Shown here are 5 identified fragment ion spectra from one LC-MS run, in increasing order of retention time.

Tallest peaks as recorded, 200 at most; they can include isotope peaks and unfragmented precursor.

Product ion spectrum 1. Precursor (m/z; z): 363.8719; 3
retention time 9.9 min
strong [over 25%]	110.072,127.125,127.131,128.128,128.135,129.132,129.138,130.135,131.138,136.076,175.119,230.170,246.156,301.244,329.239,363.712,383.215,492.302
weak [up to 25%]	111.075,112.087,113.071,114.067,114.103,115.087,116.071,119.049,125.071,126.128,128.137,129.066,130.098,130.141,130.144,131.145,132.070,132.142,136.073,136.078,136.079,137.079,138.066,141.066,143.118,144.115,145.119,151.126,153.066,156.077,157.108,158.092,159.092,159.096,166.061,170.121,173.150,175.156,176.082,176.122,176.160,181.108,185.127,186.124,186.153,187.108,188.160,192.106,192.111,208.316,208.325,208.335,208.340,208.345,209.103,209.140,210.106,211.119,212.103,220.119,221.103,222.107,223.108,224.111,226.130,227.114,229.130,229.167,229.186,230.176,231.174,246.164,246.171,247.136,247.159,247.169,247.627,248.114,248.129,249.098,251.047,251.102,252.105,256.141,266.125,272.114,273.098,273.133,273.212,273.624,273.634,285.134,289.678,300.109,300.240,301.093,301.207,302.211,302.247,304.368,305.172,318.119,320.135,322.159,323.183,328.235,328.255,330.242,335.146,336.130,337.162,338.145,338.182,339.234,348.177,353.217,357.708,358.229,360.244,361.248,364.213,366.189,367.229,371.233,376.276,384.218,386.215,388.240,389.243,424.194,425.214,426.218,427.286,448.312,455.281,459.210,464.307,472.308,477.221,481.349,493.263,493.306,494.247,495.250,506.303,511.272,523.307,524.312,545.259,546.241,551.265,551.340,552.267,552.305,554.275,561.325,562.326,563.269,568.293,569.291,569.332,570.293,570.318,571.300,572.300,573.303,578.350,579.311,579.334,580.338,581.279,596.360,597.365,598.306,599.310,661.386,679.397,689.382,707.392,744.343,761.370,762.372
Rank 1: [TMT6plex]-VYSQHAR
Confidence in the match: 99%
Chemical formula: C45[13C]4H77N14[15N]O13
Matched intensity: 73%
Neutral mass: 1088.594 Da
Order not shown by the fragments: none
Peak annotations:
ion	m/z
imm. Y	136.076
b(1)	329.239
cleaved tag	230.170
imm. H	110.072
y(1)	175.119
y(2)	246.156
a(1)	301.244
b(2)	492.302
reporter ion	129.132
reporter ion	129.138
reporter ion	131.138
reporter ion	127.131
reporter ion	130.135
y(3)	383.215
reporter ion	128.135
reporter ion	128.128
reporter ion	127.125
reporter ion	130.141
y(1)-NH3	158.092
y(4)-NH3	494.247
y(3)²⁺	192.111
reporter ion	131.145
b(3)	579.334
int(HA)	209.103
a(2)	464.307
imm. Y 13C	137.079
y(2)-NH3	229.130
b(3)-H2O	561.325
imm. R-NH3	112.087
a(3)	551.340
y(3)-NH3	366.189
y(1) 13C	176.122
y(5)-NH3	581.279
int(HA-CO)	181.108
y(5)	598.306
reporter ion	126.128
int(YS-CO)	223.108
b(2) 13C	493.306
b(1) 13C	330.242
y(4)	511.272
cleaved tag 13C	231.174
y(6)	761.370
int(QHA)	337.162
y(4)-NH3²⁺	247.627
b(4)	707.392
a(1) 13C	302.247
y(4)-NH3 13C	495.250
imm. H 13C	111.075
int(YS)	251.102
y(3) 13C	384.218
a(4)	679.397
y(1)-H2O	157.108
reporter ion 13C	132.142
y(6)-NH3	744.343
b(4)-H2O	689.382
int(SQHA)	424.194
y(4)²⁺	256.141
y(4)-H2O	493.263
y(1)-NH3 13C	159.096
reporter ion	130.144
int(YS-CO) 13C	224.111
y(5) 13C	599.310
b(3)-H2O 13C	562.326
int(QH)	266.125
reporter ion	128.137
y(4)-NH3²⁺ 13C	248.129
b(3) 13C	580.338
y(6) 13C	762.372
int(HA) 13C	210.106

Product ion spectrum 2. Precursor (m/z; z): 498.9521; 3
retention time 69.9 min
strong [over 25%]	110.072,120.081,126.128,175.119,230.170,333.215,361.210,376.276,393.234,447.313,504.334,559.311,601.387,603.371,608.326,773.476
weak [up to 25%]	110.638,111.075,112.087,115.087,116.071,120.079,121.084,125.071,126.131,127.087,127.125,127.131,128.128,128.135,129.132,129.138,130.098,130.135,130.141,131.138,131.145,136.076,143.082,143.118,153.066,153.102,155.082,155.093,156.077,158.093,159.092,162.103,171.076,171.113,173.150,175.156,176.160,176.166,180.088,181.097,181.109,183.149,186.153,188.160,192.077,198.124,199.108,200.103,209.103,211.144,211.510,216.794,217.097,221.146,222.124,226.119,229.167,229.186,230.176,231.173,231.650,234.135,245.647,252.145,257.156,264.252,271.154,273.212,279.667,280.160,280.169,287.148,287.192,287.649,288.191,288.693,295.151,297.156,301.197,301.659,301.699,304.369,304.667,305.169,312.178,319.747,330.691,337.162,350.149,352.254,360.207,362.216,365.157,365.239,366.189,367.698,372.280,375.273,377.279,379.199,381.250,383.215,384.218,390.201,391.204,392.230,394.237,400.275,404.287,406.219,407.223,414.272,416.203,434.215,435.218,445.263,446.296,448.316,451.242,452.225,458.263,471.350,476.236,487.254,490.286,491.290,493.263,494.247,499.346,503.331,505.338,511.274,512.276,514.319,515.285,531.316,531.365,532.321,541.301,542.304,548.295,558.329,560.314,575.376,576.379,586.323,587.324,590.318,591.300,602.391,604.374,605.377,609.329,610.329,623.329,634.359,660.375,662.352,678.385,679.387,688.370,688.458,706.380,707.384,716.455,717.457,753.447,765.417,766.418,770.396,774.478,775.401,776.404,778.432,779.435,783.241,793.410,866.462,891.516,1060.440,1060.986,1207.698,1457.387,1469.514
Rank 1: [TMT6plex]-MPTFSTPGAK[TMT6plex]
Confidence in the match: 99%
Chemical formula: C62[13C]8H113N13[15N]2O18S
Matched intensity: 50%
Neutral mass: 1493.834 Da
Order not shown by the fragments: none
Peak annotations:
ion	m/z
cleaved tag	230.170
y(3)	504.334
reporter ion	126.128
imm. F	120.081
b(1)	361.210
y(4)	601.387
b(3)	559.311
a(1)	333.215
y(1)	376.276
y(2)	447.313
reporter ion	129.132
reporter ion	129.138
reporter ion	130.135
reporter ion	127.125
reporter ion	127.131
reporter ion	131.138
b(5)-H2O	775.401
reporter ion	131.145
reporter ion	128.135
reporter ion	130.141
a(4)	678.385
b(3)-H2O	541.301
reporter ion	128.128
y(4)²⁺	301.197
int(PGA)	226.119
b(4)	706.380
y(4) 13C	602.391
y(3) 13C	505.338
a(3)	531.316
b(5)	793.410
b(1) 13C	362.216
b(2)	458.263
b(3) 13C	560.314
a(5)	765.417
cleaved tag 13C	231.173
a(4) 13C	679.387
b(5)-H2O 13C	776.404
y(1) 13C	377.279
imm. F 13C	121.084
y(2) 13C	448.316
reporter ion	126.131
b(4)-H2O	688.370
b(4) 13C	707.384
a(3) 13C	532.321
b(3)-H2O 13C	542.304
a(5) 13C	766.418
y(4)²⁺ 13C	301.699
Probably co-isolated: [TMT6plex]-YPILGIPQAHR/3 at m/z 498.63, with y(1) 175.119, y(2) 312.178, y(3) 383.215, b(2) 490.286, y(4) 511.274, b(3) 603.371, y(5) 608.326, b(4) 716.455, b(5) 773.476, y(7) 778.432, y(8) 891.516

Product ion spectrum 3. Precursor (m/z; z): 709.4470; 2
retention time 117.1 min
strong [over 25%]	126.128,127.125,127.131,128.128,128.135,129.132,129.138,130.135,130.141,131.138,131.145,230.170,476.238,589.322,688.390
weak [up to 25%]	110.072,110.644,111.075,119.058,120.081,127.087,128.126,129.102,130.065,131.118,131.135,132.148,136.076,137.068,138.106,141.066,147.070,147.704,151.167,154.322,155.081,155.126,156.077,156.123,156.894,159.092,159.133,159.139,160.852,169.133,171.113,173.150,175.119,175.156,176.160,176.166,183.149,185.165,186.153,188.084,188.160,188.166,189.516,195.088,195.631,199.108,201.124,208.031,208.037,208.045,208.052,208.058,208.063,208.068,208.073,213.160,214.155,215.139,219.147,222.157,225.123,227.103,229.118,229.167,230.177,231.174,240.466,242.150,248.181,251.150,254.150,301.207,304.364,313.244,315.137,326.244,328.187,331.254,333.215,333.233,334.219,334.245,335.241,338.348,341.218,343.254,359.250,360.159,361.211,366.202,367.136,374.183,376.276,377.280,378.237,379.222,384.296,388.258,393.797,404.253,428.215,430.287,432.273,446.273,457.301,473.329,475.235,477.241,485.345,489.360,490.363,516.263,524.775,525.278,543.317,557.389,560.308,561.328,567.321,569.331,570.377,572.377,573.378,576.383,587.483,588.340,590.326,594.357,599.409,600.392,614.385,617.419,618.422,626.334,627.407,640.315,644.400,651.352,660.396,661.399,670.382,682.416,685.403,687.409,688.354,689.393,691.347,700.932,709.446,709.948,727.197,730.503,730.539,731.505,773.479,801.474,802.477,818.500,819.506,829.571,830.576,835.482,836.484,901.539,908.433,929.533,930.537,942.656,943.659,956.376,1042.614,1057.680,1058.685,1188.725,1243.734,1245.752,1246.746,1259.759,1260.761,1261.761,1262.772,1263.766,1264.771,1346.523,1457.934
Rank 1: [TMT6plex]-MDLVLQLK[TMT6plex]
Confidence in the match: 99%
Chemical formula: C59[13C]8H118N12[15N]2O16S
Matched intensity: 82%
Neutral mass: 1416.879 Da
Order not shown by the fragments: none
Peak annotations:
ion	m/z
reporter ion	126.128
b(2)	476.238
cleaved tag	230.170
reporter ion	129.132
b(3)	589.322
reporter ion	129.138
reporter ion	130.135
reporter ion	128.135
b(4)	688.390
reporter ion	127.125
reporter ion	127.131
reporter ion	128.128
reporter ion	131.138
reporter ion	131.145
reporter ion	130.141
y(1)	376.276
y(4)	730.503
y(2)	489.360
prec²⁺	709.446
b(5)	801.474
b(6)	929.533
y(3)	617.419
b(1)	361.211
a(4)	660.396
y(6)	942.656
a(1)	333.215
a(3)	561.328
prec²⁺ 13C	709.948
y(3)-NH3	600.392
y(5)	829.571
b(2) 13C	477.241
b(3) 13C	590.326
b(4) 13C	689.393
a(5)	773.479
int(LQ)	242.150
int(DLV)	328.187
b(7)	1042.614
y(7)	1057.680
y(4) 13C	731.505
a(6)	901.539
b(6) 13C	930.537
cleaved tag 13C	231.174
int(DL)	229.118
b(5) 13C	802.477
y(3)-H2O	599.409
y(2) 13C	490.363
int(DL-CO)	201.124
int(LV)	213.160
int(LV-CO)	185.165
y(1) 13C	377.280
y(7) 13C	1058.685
reporter ion 13C	132.148
int(VLQ)	341.218
reporter ion	131.135
y(3) 13C	618.422
a(4) 13C	661.399
y(6) 13C	943.659
a(1) 13C	334.219
prec-NH3²⁺	700.932
y(5) 13C	830.576
int(LQ-CO)	214.155
int(LVL)	326.244
b(4)-H2O	670.382
y(1)-NH3	359.250
reporter ion	128.126

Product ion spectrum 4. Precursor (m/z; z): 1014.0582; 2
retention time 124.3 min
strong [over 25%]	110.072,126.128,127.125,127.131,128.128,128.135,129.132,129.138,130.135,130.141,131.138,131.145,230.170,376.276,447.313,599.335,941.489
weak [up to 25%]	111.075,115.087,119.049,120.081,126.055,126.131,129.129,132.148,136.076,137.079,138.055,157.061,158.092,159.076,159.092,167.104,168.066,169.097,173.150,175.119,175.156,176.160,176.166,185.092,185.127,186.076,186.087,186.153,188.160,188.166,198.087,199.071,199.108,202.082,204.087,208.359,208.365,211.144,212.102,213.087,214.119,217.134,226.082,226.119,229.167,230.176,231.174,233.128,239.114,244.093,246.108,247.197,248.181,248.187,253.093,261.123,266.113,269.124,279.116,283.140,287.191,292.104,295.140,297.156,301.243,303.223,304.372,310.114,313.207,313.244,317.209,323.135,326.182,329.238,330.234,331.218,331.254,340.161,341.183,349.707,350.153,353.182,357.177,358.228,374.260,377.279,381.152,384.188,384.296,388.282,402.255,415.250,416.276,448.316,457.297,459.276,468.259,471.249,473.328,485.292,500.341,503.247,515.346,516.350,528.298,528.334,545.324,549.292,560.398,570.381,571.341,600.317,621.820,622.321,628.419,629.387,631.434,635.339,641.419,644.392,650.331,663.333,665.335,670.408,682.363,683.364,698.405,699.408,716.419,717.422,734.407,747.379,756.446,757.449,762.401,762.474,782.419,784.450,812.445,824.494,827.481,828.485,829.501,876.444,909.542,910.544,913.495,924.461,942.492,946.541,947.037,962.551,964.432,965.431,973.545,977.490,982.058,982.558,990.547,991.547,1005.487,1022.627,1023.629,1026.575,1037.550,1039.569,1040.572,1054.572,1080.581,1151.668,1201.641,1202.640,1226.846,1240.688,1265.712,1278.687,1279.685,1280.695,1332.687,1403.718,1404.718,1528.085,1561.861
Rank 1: [TMT6plex]-TAM[Oxidation]NVNEIFMAIAK[TMT6plex]
Confidence in the match: 95%
Chemical formula: C84[13C]8H153N19[15N]2O25S2
Matched intensity: 65%
Neutral mass: 2026.102 Da
Order not shown by the fragments: none
Peak annotations:
ion	m/z
reporter ion	131.145
cleaved tag	230.170
reporter ion	126.128
reporter ion	127.131
reporter ion	129.132
reporter ion	129.138
reporter ion	130.135
reporter ion	127.125
reporter ion	128.128
reporter ion	128.135
reporter ion	131.138
reporter ion	130.141
y(1)	376.276
y(2)	447.313
b(7)-CH4SO	941.489
b(4)-CH4SO	599.335
b(2)	402.255
b(1)	331.218
y(4)	631.434
b(3)-CH4SO	485.292
y(3)	560.398
b(5)-CH4SO	698.405
a(1)	303.223
imm. F	120.081
y(6)	909.542
b(8)-CH4SO	1054.572
prec-CH4SO²⁺	982.058
b(9)-CH4SO	1201.641
y(5)	762.474
a(2)	374.260
b(6)-CH4SO	812.445
b(10)-CH4SO	1332.687
b(11)-CH4SO	1403.718
b(7)	1005.487
y(9)	1265.712
cleaved tag 13C	231.174
int(NEI)	357.177
b(5)	762.401
prec-CH4SO²⁺ 13C	982.558
reporter ion 13C	132.148
int(FMA)	350.153
y(7)	1022.627
b(4)	663.333
b(7)-CH4SO 13C	942.492
a(5)	734.407
y(8)	1151.668
b(9)-CH4SO 13C	1202.640
reporter ion	129.129
y(6) 13C	910.544
b(6)	876.444
b(11)-CH4SO 13C	1404.718
b(5)-CH4SO 13C	699.408
a(7)	977.490
b(3)	549.292
reporter ion	126.131
y(1) 13C	377.279
y(2) 13C	448.316
a(4)	635.339
y(7) 13C	1023.629
y(12)-CH4SO	1561.861

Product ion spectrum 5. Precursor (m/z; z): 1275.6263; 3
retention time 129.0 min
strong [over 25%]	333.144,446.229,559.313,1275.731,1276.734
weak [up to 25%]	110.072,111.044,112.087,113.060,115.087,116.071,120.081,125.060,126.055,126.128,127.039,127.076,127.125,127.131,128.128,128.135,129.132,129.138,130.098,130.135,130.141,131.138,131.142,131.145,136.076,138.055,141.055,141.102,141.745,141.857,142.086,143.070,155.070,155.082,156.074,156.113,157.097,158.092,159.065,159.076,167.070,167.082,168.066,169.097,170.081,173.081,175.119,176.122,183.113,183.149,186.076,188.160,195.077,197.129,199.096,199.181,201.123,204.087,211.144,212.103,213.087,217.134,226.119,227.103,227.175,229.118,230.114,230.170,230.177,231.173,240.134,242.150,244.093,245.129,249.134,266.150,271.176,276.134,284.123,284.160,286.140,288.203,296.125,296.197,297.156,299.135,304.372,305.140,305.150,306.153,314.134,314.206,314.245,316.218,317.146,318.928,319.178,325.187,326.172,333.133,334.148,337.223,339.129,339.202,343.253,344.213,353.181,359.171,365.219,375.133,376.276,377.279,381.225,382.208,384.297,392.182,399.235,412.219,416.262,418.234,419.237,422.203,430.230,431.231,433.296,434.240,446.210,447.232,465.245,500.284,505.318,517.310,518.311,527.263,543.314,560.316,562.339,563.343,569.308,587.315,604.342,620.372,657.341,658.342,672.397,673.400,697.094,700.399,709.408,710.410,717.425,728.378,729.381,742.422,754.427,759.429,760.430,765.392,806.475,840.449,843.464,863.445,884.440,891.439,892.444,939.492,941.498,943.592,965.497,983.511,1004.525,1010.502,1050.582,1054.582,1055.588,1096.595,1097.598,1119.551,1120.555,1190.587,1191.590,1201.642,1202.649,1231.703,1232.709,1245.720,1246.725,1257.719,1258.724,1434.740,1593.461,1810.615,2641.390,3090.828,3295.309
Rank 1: [TMT6plex]-NPTDAYLDAMMNEAPGPINFTMFLTMFGEK[TMT6plex]
Confidence in the match: 90%
Chemical formula: C166[13C]8H264N36[15N]2O50S4
Matched intensity: 17%
Neutral mass: 3823.857 Da
Order not shown by the fragments: P2-D4, M10-M22
Peak annotations:
ion	m/z
reporter ion	131.145
cleaved tag	230.170
reporter ion	126.128
y(1)	376.276
reporter ion	128.135
reporter ion	129.132
reporter ion	129.138
b(5)	728.378
reporter ion	131.138
reporter ion	127.131
imm. F	120.081
reporter ion	130.135
b(4)	657.341
imm. Y	136.076
reporter ion	127.125
reporter ion	128.128
y(3)	562.339
b(1)	344.213
reporter ion	130.141
b(6)	891.439
y(4)	709.408
b(6) 13C	892.444
y(6)	941.498
b(8)	1119.551
b(5) 13C	729.381
y(5)	840.449
b(9) 13C	1191.590
b(7)	1004.525
y(2)	505.318
y(1) 13C	377.279
b(4) 13C	658.342
b(8) 13C	1120.555
a(6)	863.445
b(9)	1190.587
y(5)-NH3²⁺	412.219
y(3) 13C	563.343
y(4) 13C	710.410
y(7)	1054.582
reporter ion	131.142
cleaved tag 13C	231.173
y(8) 13C	1202.649
y(8)	1201.642
a(1)	316.218
y(7) 13C	1055.588

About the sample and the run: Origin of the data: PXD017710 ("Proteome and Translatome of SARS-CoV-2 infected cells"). Source organism: Homo sapiens. The sample: run type: fraction series; material: cells; fraction: 7. The proteins were cleaved with trypsin. Run on Q Exactive HF, fragmented with HCD.